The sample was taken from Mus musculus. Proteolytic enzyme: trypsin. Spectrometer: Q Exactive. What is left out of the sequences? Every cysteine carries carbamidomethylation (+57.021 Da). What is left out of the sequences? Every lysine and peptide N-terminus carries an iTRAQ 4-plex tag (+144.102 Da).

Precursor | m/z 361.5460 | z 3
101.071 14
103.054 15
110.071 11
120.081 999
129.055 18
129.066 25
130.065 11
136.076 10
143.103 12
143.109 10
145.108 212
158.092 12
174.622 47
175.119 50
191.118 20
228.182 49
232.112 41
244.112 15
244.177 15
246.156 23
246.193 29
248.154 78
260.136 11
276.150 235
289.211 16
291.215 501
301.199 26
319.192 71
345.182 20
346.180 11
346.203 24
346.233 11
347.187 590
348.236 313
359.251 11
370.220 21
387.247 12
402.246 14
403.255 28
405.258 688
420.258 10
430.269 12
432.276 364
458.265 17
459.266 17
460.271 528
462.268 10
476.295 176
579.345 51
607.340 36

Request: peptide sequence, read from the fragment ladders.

The precursor at m/z 361.5460 with charge 3+ has a neutral mass of 1081.616 Da.

From a start of water plus a proton (19.018), the y ions read from the C-terminal end:
y1 291.215: +272.197 = K(+144.10)
y2 348.236: +57.021 = G
y3 405.258: +57.022 = G
y4 476.295: +71.037 = A
From the final y ion to the whole peptide (MH+): 606.33 = an unread stretch

b series, reading in from the N-terminus, initial value a proton (1.007):
b1 276.150: +275.143 = M with the terminal +144.10
b2 347.187: +71.037 = A
b3 460.271: +113.084 = L/I
b4 607.340: +147.069 = F

Sequence matched: MALFAGGK (theoretical mass 1081.620 Da). Telling L from I takes more than these masses.

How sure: 99%
Ion assignments:
291.215  y1
348.236  y2
174.622  y2^2
405.258  y3
476.295  y4
246.156  y6^3
276.150  b1
347.187  b2
460.271  b3
607.340  b4
387.247  y3-H2O
459.266  y4-NH3
248.154  a1
319.192  a2
432.276  a3
579.345  a4
101.071  internal AG-CO
129.066  internal AG
120.081  imm F
145.108  whole tag